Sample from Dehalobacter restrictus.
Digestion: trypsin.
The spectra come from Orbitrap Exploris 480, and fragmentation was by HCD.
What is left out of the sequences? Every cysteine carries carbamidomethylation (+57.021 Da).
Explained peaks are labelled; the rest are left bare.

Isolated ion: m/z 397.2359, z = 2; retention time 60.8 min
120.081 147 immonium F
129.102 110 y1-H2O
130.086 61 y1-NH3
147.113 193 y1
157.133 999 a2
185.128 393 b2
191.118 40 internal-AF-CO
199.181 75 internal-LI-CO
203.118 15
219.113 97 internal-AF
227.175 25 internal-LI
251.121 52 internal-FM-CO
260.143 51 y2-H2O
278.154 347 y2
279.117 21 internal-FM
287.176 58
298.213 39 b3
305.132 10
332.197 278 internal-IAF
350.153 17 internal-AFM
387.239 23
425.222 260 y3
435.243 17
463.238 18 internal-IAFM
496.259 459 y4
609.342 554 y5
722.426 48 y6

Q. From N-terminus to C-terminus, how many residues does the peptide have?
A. Residue count: 7.

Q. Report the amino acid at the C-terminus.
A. K = lysine.

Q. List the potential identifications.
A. ALIAFMK - confident

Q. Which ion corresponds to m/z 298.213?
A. m/z 298.213 is labelled b3, which refers to the first 3 residues (ALI), charge 1+.